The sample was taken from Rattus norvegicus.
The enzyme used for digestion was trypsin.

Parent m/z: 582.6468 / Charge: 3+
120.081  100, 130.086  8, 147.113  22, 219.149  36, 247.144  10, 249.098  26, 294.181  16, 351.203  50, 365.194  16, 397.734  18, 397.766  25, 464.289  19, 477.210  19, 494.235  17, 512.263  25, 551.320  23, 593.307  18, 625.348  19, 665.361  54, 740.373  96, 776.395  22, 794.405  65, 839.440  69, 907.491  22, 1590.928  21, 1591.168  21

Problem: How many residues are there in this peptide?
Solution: A total of 15 residues.

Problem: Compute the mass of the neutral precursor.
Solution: 1744.919 Da, from (m/z − 1.00728) × 3.

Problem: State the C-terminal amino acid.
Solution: Lysine [K].

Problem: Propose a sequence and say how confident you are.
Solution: FVQHIDVLENSLGFK (confidence 99%)

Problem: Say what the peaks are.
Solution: 147.113 is y1, 294.181 is y2, 351.203 is y3, 464.289 is y4, 551.320 is y5, 665.361 is y6, 794.405 is y7, 907.491 is y8, 247.144 is b2, 512.263 is b4, 625.348 is b5, 740.373 is b6, 839.440 is b7, 130.086 is y1-NH3, 776.395 is y7-H2O, 219.149 is a2, 365.194 is internal VQH, 494.235 is internal QHID, 120.081 is immonium F

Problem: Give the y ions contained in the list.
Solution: y1, y2, y3, y4, y5, y6, y7 and y8.

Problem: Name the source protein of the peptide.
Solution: Major urinary protein 5 (Mup4l1, A0A096MIX6), residues 60 to 74; number of other genes with the same peptide: 2.

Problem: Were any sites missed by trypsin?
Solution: The peptide contains none.

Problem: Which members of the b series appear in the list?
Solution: b2, b4, b5, b6 and b7.